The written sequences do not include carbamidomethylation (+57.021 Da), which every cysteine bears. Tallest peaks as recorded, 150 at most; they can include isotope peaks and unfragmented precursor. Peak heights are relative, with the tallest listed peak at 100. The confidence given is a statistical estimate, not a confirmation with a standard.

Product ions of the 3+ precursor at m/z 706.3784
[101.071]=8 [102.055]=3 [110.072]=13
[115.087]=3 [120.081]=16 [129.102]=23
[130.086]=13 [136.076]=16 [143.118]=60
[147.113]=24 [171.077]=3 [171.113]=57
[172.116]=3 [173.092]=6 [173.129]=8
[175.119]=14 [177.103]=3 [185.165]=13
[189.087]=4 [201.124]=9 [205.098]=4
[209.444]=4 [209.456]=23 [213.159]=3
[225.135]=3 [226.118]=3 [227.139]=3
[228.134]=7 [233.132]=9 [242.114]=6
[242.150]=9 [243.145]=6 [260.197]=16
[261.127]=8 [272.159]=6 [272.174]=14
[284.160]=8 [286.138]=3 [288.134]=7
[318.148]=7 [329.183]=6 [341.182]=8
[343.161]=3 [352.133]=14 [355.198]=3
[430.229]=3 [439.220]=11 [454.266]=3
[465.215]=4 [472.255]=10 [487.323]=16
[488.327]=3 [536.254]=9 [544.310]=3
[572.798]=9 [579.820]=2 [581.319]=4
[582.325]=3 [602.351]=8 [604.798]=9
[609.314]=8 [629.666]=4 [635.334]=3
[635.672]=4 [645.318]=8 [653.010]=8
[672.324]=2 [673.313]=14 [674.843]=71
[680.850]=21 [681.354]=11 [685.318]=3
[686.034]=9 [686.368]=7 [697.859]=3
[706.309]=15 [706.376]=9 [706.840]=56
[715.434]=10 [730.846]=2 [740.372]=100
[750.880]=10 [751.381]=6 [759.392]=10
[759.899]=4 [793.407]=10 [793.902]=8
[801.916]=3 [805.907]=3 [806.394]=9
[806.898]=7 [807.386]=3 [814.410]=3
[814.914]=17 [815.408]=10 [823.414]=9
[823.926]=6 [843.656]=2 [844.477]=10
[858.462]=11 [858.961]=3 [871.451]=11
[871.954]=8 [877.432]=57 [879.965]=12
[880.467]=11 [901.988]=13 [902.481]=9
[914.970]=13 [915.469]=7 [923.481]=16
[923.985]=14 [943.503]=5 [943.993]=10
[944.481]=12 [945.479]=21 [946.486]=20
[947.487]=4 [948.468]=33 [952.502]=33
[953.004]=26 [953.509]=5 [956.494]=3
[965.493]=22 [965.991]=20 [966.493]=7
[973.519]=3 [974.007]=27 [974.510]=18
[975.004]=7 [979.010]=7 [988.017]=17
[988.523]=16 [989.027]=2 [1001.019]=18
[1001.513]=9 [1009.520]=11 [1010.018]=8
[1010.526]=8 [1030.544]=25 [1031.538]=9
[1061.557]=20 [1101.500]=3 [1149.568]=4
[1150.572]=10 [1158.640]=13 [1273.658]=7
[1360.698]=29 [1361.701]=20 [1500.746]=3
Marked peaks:
| m/z | ion |
|---|---|
| 102.055 | imm E |
| 129.102 | y1-H2O |
| 130.086 | y1-NH3 |
| 143.118 | a2 |
| 147.113 | y1 |
| 171.113 | b2 |
| 172.116 | b2 13C |
| 260.197 | y2 |
| 272.159 | b3 |
| 341.182 | b4-H2O |
| 343.161 | internal-LDN |
| 454.266 | b5-H2O |
| 487.323 | y4 |
| 488.327 | y4 13C |
| 572.798 | b11^2 |
| 579.820 | y10^2 |
| 602.351 | y5 |
| 680.850 | y12^2 |
| 681.354 | y12^2 13C |
| 706.376 | prec^3 |
| 715.434 | y6 |
| 807.386 | b15-NH3^2 |
| 814.410 | y14-H2O^2 |
| 814.914 | y14-NH3^2 |
| 823.414 | y14^2 |
| 844.477 | y7 |
| 871.451 | y15-NH3^2 |
| 871.954 | y15-NH3^2 13C |
| 879.965 | y15^2 |
| 880.467 | y15^2 13C |
| 914.970 | y16-NH3^2 |
| 915.469 | y16-NH3^2 13C |
| 923.481 | y16^2 |
| 923.985 | y16^2 13C |
| 956.494 | y8-NH3 |
| 965.493 | y17-NH3^2 |
| 965.991 | y17-NH3^2 13C |
| 966.493 | y17-NH3^2 13C2 |
| 973.519 | y8 |
| 974.007 | y17^2 |
| 974.510 | y17^2 13C |
| 975.004 | y17^2 13C2 |
| 1001.019 | y18-NH3^2 |
| 1001.513 | y18-NH3^2 13C |
| 1009.520 | y18^2 |
| 1010.018 | y18^2 13C |
| 1010.526 | y18^2 13C2 |
| 1030.544 | y9 |
| 1158.640 | y10 |
| 1360.698 | y12 |
| 1361.701 | y12 13C |
Best candidate: VATSLQ[Deamidated]RSDKGEELDNLIK (prob. 0.80); or VATSLQR[Deamidated]SDKGEELDNLIK (prob. 0.20)
The fragments leave the site open.
Organism: Homo sapiens
Observed mass: 2116.113 Da

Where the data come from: This one is from Homo sapiens. Sample details: material: stimulated saliva; extract: LysC and trypsin digest; method: nano-LC C18 reversed phase, Q Exactive HF, top12 DDA HCD. The protein sample was treated with trypsin for digestion. Fragmentation was done with HCD.